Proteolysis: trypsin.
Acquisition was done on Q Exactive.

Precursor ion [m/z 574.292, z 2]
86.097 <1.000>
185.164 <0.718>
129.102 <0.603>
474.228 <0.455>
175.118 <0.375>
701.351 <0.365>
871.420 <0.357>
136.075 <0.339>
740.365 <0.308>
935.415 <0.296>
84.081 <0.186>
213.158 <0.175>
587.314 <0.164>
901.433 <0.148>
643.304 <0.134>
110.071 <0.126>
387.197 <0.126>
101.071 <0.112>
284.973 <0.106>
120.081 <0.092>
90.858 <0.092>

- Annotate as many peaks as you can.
  m/z 175.118: y1
m/z 387.197: y3
m/z 474.228: y4
m/z 587.314: y5
m/z 701.351: y6
m/z 935.415: y8
m/z 213.158: b2
m/z 871.420: y8-64
m/z 185.164: a2
m/z 86.097: immonium L/I

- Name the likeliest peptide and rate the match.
  VLSM[Oxidation]NISPDR, probability 99%

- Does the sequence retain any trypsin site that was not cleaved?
  No missed cleavages.

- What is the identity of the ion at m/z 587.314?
  At m/z 587.314 the ion is y5, which denotes the last 5 residues (ISPDR), charge 1+.

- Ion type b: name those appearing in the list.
  b2.

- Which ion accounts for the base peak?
  The annotation at m/z 86.097 is immonium L/I, which stands for the immonium ion of leucine or isoleucine.